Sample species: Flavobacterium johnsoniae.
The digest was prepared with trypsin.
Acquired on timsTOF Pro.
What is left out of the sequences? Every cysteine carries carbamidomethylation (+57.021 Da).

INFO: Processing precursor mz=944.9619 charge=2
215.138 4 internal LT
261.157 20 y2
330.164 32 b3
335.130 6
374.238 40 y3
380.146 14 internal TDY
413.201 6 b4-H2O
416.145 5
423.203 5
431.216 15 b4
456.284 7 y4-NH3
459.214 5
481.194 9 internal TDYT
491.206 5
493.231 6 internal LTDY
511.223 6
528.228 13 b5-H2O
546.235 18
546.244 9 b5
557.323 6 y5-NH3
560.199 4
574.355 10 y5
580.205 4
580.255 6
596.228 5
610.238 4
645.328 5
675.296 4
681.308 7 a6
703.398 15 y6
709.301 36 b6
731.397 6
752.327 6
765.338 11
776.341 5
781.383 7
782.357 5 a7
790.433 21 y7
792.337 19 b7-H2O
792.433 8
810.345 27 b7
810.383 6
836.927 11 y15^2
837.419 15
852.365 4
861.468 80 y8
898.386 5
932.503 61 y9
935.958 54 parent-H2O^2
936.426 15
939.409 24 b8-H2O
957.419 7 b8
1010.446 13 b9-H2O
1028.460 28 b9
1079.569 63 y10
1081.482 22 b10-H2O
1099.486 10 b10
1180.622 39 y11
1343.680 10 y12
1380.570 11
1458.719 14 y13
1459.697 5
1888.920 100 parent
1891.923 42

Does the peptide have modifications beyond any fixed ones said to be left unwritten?
No, none to report.

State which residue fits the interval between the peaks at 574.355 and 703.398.
The residue matching the gap of 129.043 is glutamate (E), residue mass 129.043.

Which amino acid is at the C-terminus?
Lysine, K.

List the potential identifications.
SELTDYTFAASETVLNK 99%

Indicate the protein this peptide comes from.
Aspartate kinase (SAMN05444388_101735, A0A1M5H7T5), residues 86 to 102; number of other genes with the same peptide: 1.

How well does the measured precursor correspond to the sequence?
The calculated value is m/z 944.9624, and the resulting error is -0.5 ppm.